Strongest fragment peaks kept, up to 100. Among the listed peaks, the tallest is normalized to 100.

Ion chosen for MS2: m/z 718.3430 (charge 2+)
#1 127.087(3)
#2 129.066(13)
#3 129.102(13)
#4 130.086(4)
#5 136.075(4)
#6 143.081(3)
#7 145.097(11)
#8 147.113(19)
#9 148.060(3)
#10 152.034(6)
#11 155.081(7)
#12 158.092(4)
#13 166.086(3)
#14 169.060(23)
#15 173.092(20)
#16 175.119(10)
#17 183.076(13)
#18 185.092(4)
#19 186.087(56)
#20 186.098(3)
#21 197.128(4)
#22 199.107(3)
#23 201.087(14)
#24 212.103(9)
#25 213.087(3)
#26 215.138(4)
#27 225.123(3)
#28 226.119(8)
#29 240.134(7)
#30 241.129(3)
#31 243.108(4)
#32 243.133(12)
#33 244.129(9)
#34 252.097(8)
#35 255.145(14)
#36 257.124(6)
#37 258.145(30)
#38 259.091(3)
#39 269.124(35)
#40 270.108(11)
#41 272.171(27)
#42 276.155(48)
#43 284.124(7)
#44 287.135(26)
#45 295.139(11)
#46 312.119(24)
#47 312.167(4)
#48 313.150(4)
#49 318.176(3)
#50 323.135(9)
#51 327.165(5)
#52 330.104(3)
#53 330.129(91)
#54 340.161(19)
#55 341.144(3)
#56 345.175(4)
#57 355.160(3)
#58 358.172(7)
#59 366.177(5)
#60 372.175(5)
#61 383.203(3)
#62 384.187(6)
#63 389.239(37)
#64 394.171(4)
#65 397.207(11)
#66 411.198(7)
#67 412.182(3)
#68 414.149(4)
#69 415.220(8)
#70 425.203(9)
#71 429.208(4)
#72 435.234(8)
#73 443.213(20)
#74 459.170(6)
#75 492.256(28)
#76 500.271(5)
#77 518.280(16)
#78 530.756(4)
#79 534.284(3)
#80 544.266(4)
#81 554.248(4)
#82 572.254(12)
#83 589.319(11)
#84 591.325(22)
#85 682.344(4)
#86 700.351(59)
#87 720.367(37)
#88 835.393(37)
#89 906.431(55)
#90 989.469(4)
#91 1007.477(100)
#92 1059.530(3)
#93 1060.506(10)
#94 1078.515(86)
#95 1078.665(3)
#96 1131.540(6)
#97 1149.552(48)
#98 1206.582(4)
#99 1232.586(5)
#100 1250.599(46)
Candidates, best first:
* GQTAATADEVGYPR (very strong)
Molecular formula: C60H94N18O23
Matched intensity: 55%
Backbone bonds with an ion: 12 of 13
Annotated peaks: 175.119 is y1 | 272.171 is y2 | 435.234 is y3 | 492.256 is y4 | 591.325 is y5 | 720.367 is y6 | 835.393 is y7 | 906.431 is y8 | 1007.477 is y9 | 1078.515 is y10 | 1149.552 is y11 | 1250.599 is y12 | 186.087 is b2 | 287.135 is b3 | 358.172 is b4 | 429.208 is b5 | 255.145 is y2-NH3 | 989.469 is y9-H2O | 1060.506 is y10-H2O | 530.756 is y10-H2O++ | 1131.540 is y11-H2O | 1232.586 is y12-H2O | 169.060 is b2-NH3 | 269.124 is b3-H2O | 270.108 is b3-NH3 | 340.161 is b4-H2O | 341.144 is b4-NH3 | 411.198 is b5-H2O | 412.182 is b5-NH3 | 158.092 is a2 | 143.081 is int AA | 145.097 is int TA-CO | 155.081 is int TA-H2O | 173.092 is int TA | 226.119 is int TAA-H2O | 244.129 is int TAA | 345.175 is int TAAT | 136.075 is Y immonium

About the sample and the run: The sample derives from Marchantia polymorpha. Proteolysis was carried out with trypsin. Spectra were recorded on Orbitrap Exploris 480 using HCD fragmentation.